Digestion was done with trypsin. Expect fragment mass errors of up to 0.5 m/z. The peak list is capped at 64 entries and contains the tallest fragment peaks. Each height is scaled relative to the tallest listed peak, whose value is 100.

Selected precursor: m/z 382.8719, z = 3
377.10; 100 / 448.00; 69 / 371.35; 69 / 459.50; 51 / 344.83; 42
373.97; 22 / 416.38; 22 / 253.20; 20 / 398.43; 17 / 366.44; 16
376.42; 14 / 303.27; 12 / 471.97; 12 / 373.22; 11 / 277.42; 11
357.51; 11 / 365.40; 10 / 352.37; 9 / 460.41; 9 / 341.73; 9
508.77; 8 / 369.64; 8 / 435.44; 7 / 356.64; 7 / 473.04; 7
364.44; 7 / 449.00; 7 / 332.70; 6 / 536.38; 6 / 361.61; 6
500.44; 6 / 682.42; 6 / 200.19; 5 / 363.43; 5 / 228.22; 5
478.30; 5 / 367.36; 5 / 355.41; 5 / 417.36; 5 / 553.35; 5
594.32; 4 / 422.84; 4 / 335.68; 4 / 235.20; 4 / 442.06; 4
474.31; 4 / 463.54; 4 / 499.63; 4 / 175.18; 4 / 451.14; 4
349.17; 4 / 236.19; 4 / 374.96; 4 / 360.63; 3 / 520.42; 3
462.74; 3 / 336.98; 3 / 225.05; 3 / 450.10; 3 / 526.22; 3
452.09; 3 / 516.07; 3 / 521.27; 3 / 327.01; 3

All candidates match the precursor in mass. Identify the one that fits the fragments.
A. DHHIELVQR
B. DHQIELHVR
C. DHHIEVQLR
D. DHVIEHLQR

D

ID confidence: near certain
Fragment matches:
175.18 → y1
253.20 → b2
277.42 → y4++
303.27 → y2
341.73 → y5++
344.83 → y8+++
352.37 → b3
357.51 → b6-H2O++
366.44 → b6++
377.10 → precursor-H2O+++
398.43 → y6++ or y3-H2O
416.38 → y3
417.36 → y3 M+1
448.00 → y7++
553.35 → y4
594.32 → b5
682.42 → y5